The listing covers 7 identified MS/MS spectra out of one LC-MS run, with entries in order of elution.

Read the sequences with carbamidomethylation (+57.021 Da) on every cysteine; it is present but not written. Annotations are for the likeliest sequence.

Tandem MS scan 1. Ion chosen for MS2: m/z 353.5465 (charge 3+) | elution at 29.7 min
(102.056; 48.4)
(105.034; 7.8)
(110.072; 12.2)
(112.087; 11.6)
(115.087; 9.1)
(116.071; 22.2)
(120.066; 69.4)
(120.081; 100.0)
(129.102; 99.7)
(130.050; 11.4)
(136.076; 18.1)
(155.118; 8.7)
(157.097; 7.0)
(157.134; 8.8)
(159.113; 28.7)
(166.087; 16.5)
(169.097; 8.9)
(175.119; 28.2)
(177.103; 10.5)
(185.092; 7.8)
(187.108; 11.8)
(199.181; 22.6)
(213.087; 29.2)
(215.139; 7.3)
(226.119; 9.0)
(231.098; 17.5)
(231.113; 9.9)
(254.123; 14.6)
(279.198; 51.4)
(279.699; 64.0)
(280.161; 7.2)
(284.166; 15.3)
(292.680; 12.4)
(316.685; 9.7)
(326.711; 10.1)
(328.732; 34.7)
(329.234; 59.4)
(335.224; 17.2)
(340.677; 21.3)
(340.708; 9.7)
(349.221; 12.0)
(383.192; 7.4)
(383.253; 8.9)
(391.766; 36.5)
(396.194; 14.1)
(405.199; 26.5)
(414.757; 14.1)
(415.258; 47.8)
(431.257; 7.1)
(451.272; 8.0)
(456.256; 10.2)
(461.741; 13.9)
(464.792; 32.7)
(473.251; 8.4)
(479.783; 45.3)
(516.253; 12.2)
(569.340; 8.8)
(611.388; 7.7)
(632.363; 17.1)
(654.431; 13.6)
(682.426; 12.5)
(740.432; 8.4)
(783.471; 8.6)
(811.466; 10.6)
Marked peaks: y(1) +T (120.066) | b(5)++ (292.680) | b(6)++ +L (349.221) | y(1)-H2O (102.056) | y(2)-H2O (231.098) | b(5)-NH3++ (284.166) | b(6)-NH3++ (340.708) | immonium R-NH3 (112.087)
Call: KALDRLIET, 0.90
Precursor mass error: +4.3 ppm | Observed mass: 1057.618 Da

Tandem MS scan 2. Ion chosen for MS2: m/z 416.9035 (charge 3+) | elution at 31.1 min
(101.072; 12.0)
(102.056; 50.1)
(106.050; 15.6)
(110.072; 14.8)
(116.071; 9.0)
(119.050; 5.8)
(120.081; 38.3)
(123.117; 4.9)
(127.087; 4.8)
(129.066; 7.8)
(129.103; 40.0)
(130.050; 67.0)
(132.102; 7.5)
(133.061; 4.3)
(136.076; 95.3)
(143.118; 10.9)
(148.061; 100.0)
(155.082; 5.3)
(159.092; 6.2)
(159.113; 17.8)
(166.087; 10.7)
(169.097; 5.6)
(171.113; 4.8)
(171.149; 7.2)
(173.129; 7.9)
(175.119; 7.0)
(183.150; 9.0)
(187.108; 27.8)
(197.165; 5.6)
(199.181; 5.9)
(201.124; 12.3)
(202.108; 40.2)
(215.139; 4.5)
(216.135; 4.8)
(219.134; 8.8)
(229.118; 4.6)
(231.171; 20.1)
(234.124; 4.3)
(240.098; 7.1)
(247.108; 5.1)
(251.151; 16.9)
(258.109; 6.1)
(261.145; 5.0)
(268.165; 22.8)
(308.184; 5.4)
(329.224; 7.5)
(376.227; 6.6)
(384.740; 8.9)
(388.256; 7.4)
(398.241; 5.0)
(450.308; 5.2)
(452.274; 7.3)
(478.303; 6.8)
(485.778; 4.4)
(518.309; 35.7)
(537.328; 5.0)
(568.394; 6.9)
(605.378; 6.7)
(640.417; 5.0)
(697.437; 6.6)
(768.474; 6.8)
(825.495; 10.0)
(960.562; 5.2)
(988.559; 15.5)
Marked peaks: y(1) +E (148.061) | y(2) +L (261.145) | b(5) (640.417) | b(6) +Q (768.474) | b(6)++ (384.740) | b(8) +YG (988.559) | y(1)-H2O (130.050) | b(6)-NH3++ (376.227) | b(8)-H2O++ (485.778) | a(8) (960.562) | immonium Q (101.072) | immonium E (102.056) | immonium Y (136.076)
Call: KRLIEQYGLE, 0.90
Precursor mass error: +1.0 ppm | Observed mass: 1247.689 Da

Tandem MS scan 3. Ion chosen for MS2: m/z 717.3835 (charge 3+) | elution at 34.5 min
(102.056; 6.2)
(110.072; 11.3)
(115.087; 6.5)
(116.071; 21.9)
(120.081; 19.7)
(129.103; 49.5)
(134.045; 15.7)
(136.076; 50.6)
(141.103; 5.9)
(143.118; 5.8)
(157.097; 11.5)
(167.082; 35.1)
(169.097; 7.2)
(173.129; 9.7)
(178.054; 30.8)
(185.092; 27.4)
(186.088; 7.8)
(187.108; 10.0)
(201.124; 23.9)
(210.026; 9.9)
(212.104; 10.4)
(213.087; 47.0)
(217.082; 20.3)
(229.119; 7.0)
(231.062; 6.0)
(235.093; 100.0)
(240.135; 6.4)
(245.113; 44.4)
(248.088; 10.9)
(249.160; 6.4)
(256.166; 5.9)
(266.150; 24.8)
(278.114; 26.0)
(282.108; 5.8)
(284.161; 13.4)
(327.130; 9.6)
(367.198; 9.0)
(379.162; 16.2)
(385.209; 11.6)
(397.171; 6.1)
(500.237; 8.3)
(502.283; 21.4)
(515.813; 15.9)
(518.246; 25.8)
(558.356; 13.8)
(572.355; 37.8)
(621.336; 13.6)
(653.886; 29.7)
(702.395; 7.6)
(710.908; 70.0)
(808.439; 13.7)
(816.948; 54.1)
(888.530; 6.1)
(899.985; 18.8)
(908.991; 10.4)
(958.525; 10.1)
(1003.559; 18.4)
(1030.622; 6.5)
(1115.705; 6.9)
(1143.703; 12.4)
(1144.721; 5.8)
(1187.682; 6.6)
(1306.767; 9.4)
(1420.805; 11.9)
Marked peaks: y(1) +D (134.045) | y(2) +T (235.093) | y(5) +PSV (518.246) | b(2)++ +KK (129.103) | b(10) (1030.622) | b(10)++ (515.813) | b(11) +I (1143.703) | b(11)++ (572.355) | b(12) +Y (1306.767) | b(12)++ (653.886) | b(13) +N (1420.805) | b(13)++ (710.908) | b(15)++ +PD (816.948) | b(17)++ +PS (908.991) | b(18)++ +V (958.525) | y(2)-H2O (217.082) | y(5)-H2O (500.237) | b(13)-NH3++ (702.395) | b(15)-NH3++ (808.439) | b(17)-H2O++ (899.985) | a(11) (1115.705) | int. VG (157.097) | int. PS-H2O (167.082) | int. VS-H2O (169.097) | int. VT-CO (173.129) | int. PS (185.092) | int. VS (187.108) | int. VT (201.124) | int. NP (212.104) | int. PD (213.087) | int. PSV-H2O (266.150) | int. YN (278.114) | int. PSV (284.161) | int. NPD (327.130) | int. PSVT (385.209) | int. PDPS (397.171) | immonium F (120.081) | immonium Y (136.076)
Call: KKGARFVSVGIYNPDPSVTD, 0.90
Precursor mass error: +5.5 ppm | Observed mass: 2149.129 Da

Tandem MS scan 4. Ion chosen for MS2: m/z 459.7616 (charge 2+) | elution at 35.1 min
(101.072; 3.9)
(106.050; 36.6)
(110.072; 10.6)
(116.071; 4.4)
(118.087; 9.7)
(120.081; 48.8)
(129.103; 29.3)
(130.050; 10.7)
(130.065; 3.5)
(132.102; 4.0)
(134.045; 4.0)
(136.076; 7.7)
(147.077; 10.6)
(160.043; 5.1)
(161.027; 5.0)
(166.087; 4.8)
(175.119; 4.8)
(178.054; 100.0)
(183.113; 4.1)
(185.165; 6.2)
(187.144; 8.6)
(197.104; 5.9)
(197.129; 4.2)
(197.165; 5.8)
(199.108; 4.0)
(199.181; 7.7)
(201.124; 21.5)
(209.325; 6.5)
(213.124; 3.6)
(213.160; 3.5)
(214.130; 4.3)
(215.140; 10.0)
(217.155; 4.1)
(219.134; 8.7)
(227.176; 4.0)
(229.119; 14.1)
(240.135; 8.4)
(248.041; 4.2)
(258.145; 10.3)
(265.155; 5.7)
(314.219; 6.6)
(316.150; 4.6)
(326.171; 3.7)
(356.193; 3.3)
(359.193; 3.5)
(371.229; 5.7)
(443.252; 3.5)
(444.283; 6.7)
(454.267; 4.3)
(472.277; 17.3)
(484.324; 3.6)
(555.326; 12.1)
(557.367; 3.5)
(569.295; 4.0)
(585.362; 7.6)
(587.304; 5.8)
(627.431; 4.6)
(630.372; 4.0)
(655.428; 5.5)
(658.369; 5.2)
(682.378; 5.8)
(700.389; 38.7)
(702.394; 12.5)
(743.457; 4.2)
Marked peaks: y(1) +S (106.050) | y(2) +L (219.134) | b(2) +KE (258.145) | b(3) +T (359.193) | b(4) +I (472.277) | b(5) +I (585.362) | b(6) +D (700.389) | y(2)-H2O (201.124) | y(3)-H2O (316.150) | b(2)-H2O (240.135) | b(4)-H2O (454.267) | b(6)-H2O (682.378) | a(4) (444.283) | a(5) (557.367) | int. TIID (443.252)
Call: KETIIDLS, 0.99
Precursor mass error: +1.8 ppm | Observed mass: 917.509 Da

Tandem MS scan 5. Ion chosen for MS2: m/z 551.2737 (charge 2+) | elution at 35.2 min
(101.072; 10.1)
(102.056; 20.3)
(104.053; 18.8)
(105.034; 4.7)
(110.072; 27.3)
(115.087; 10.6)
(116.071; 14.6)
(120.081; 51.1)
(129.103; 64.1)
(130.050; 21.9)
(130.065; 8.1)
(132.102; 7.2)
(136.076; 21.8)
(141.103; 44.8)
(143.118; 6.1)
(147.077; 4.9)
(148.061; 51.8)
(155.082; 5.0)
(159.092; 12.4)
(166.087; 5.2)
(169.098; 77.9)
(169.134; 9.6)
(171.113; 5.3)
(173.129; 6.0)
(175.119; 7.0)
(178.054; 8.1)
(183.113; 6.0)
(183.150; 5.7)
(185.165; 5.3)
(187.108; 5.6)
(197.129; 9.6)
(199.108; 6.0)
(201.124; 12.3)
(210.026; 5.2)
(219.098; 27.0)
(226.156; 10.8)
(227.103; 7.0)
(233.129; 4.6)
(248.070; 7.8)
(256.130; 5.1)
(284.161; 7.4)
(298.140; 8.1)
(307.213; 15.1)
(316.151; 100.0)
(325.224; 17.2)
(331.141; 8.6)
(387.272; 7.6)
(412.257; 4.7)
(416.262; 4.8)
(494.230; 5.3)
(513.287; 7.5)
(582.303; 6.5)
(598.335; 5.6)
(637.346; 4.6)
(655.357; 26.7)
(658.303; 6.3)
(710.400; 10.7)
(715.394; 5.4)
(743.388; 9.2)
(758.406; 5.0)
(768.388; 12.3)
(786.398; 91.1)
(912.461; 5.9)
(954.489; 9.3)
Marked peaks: y(1) +E (148.061) | y(2) +A (219.098) | y(3) +P (316.151) | b(2) +KP (226.156) | b(3) +V (325.224) | b(4) +S (412.257) | b(5) +W (598.335) | b(6) +G (655.357) | b(7) +M (786.398) | b(9) +PA (954.489) | y(1)-H2O (130.050) | y(3)-H2O (298.140) | b(3)-H2O (307.213) | b(6)-H2O (637.346) | b(7)-H2O (768.388) | a(7) (758.406) | int. PA-CO (141.103) | int. PA (169.098) | int. PV-CO (169.134) | int. VS (187.108) | int. PV (197.129) | int. PVS (284.161) | int. SWG (331.141) | int. PVSWGM (658.303) | immonium E (102.056) | immonium M (104.053) | immonium W (159.092)
Call: KPVSWGMPAE, 0.99
Precursor mass error: +0.3 ppm | Observed mass: 1100.533 Da

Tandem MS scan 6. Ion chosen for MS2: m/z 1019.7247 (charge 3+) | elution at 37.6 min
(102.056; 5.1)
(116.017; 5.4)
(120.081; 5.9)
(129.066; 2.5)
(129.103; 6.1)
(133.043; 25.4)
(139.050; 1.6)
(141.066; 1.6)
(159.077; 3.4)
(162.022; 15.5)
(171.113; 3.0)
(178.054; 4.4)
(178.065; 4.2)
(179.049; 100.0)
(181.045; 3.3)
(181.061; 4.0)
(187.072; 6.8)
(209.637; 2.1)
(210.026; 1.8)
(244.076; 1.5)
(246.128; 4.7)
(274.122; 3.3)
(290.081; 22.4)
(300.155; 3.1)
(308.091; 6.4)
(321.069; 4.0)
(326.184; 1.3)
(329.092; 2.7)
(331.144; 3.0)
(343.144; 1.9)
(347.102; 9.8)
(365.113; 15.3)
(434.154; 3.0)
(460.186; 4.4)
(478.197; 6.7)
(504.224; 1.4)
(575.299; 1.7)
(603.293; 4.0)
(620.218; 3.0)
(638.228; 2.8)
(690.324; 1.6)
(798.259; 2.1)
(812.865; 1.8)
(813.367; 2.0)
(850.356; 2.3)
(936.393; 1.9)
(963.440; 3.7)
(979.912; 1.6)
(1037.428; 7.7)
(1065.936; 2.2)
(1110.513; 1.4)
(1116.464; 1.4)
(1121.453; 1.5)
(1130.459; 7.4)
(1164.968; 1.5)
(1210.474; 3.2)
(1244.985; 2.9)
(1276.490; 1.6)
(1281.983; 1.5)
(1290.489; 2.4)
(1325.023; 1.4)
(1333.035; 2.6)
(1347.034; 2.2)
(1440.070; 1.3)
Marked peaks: y(1) +C (179.049) | y(2) +E (308.091) | y(3) +G (365.113) | y(4) +L (478.197) | y(5) +C (638.228) | y(6) +C (798.259) | b(5) (504.224) | b(6) +V (603.293) | b(7) +S (690.324) | b(8) +C (850.356) | b(9) +L (963.440) | b(10) +F (1110.513) | b(14)++ (812.865) | b(16)++ +CS (936.393) | b(17)++ +S (979.912) | b(18)++ +D (1037.428) | b(19)++ +G (1065.936) | b(20)++ +E (1130.459) | b(21)++ +C (1210.474) | b(22)++ +C (1290.489) | b(23)++ +L (1347.034) | b(25)++ +GE (1440.070) | y(2)-H2O (290.081) | y(3)-H2O (347.102) | y(4)-H2O (460.186) | y(5)-H2O (620.218) | b(4)-H2O (326.184) | b(20)-H2O++ (1121.453) | b(22)-NH3++ (1281.983) | a(6) (575.299) | int. GT-H2O (141.066) | int. GT (159.077) | int. LG (171.113) | int. GE (187.072) | int. CL-CO (246.128) | int. CL (274.122) | int. LGE (300.155) | int. CC (321.069) | int. CLG (331.144) | int. CCL (434.154) | immonium E (102.056) | immonium F (120.081) | immonium C(cam) (133.043) | b(14)++ iso1 (813.367)
Call: KGGTCVSCLFENDRCSSDGECCLGEC, 0.99
Precursor mass error: +0.8 ppm | Observed mass: 3056.152 Da

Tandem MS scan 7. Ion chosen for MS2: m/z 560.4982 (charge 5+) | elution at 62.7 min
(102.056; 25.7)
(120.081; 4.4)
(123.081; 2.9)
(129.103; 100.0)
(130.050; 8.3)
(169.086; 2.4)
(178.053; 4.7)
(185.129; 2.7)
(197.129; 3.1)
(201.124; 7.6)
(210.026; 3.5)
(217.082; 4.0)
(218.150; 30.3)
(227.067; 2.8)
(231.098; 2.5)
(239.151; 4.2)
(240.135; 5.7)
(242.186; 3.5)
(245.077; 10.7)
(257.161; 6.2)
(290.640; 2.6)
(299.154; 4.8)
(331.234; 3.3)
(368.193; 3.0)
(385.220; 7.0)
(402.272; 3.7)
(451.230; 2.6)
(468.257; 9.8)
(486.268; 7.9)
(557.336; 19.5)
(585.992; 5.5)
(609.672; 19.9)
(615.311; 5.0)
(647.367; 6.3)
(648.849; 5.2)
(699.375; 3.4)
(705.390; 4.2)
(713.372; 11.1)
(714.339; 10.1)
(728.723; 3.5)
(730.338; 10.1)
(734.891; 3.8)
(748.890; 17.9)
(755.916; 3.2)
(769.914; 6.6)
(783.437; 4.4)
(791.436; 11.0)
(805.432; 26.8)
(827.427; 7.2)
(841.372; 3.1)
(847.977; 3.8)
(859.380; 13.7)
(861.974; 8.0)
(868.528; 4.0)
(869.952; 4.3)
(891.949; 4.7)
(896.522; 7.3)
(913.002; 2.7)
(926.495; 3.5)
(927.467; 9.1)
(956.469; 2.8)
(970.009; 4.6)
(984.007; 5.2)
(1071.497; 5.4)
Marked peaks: y(2) +KA (218.150) | y(3) +I (331.234) | y(4) +A (402.272) | y(10)++ (557.336) | y(15)+++ (585.992) | y(16)+++ +A (609.672) | y(17)+++ +I (647.367) | y(19)+++ +DE (728.723) | b(2) +KQ (257.161) | b(3) +Q (385.220) | b(4) +T (486.268) | b(5) +E (615.311) | b(6) +D (730.338) | b(7) +E (859.380) | y(2)-NH3 (201.124) | b(2)-H2O (239.151) | b(2)-NH3 (240.135) | b(3)-NH3 (368.193) | b(4)-H2O (468.257) | b(5)-H2O++ (299.154) | b(7)-H2O (841.372) | immonium E (102.056)
Call: KQQTEDEIAELERDIRALEEAIKA, 0.99
Precursor mass error: +3.2 ppm | Observed mass: 2797.455 Da

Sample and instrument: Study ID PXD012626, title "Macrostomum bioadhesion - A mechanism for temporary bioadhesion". Taxon: Macrostomum lignano. Sample details: strain: DV1; material: tail tissue; extract: deglycosylated. The sample was digested using Lys-N. Spectra were acquired by HCD fragmentation; the instrument was Q Exactive.